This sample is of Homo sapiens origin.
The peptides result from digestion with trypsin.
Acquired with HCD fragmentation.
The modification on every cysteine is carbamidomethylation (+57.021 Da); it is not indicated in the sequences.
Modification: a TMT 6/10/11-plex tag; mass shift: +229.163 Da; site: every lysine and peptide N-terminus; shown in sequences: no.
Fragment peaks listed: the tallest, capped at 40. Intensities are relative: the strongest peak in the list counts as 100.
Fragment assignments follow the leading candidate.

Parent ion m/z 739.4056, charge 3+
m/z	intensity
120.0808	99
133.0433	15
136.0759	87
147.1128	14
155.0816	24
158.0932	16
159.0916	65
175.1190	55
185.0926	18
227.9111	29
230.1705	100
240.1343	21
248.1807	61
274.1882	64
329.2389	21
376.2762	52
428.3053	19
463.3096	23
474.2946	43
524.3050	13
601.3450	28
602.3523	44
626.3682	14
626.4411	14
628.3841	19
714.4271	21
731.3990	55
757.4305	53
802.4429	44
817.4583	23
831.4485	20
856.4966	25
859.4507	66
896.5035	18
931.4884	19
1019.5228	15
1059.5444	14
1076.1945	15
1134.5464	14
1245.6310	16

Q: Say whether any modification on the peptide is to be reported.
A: No modifications to list.

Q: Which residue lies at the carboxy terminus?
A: Arginine [R].

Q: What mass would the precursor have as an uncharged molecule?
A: Result 2215.195 Da; calc: (m/z − 1.00728) × 3.

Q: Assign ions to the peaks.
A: 175.1190: y1 | 274.1882: y2 | 817.4583: y7 | 1019.5228: y9 | 1134.5464: y10 | 329.2389: b1 | 628.3841: b4 | 757.4305: b5 | 856.4966: b6 | 158.0932: y1-NH3 | 120.0808: F immonium | 230.1705: cleaved tag

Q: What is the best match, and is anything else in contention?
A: VLDAEVLLDSDGEFLPVR, 99%